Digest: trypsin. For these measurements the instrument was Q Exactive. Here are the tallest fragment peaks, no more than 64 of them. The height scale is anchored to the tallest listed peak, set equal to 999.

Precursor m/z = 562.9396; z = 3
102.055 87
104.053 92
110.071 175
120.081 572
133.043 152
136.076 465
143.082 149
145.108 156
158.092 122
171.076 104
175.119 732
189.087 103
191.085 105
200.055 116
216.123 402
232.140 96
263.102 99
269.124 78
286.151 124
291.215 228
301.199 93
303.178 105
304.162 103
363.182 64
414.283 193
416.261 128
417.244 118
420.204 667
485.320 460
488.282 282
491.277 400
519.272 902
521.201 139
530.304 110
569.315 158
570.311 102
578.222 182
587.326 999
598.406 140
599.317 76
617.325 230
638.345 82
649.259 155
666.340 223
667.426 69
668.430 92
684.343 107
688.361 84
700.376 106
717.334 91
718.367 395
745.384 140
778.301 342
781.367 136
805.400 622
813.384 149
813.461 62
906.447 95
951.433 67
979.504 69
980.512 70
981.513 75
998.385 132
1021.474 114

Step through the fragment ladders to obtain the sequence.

At charge 3+, a precursor m/z of 562.9396 gives a neutral mass of 1685.797 Da.

Beginning at water plus a proton (19.018), read the y ions from the C-terminus:
y1 175.119: +156.101 = R
y2 303.178: +128.059 = Q
y3 416.261: +113.083 = L/I
y4 530.304: +114.043 = N
y5 587.326: +57.022 = G
y6 718.367: +131.041 = M
y7 805.400: +87.033 = S
y8 906.447: +101.047 = T
y9 1021.474: +115.027 = tentatively D
Taking the last y ion from MH+ leaves 665.33 = a stretch of undetermined residues

We read the b series from the N-terminus, starting from a proton (1.007):
b1 232.140: +231.133 = S with the terminal +144.10
b2 363.182: +131.042 = M
b3 420.204: +57.022 = G
b4 519.272: +99.068 = V
b5 666.340: +147.068 = F
b6 781.367: +115.027 = tentatively D

Putting the steps together: (itraq4)-SMGVF{115.027}TSMGNLQR. This is not a full sequence. Leu and Ile weigh the same, so both are written L.

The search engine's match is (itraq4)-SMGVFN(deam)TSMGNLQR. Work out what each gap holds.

N(deam) accounts for the 115.027 gap (calc. 115.027).
Calculated mass 1685.799 Da; observed 1685.797 Da.

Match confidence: firm, 99%
Assignments:
imm. M 104.053
imm. F 120.081
tag ion 145.108
y1-NH3+ 158.092
int TS-H2O 171.076
y1+ 175.119
int TS 189.087
b1+ 232.140
int FN(deam) 263.102
y2-NH3+ 286.151
y2+ 303.178
b2+ 363.182
y3+ 416.261
b3+ 420.204
a4+ 491.277
b4+ 519.272
y4+ 530.304
y5+ 587.326
a5+ 638.345
b5+ 666.340
y6+ 718.367
b6+ 781.367
y7+ 805.400
y8+ 906.447
b8-H2O+ 951.433
y9+ 1021.474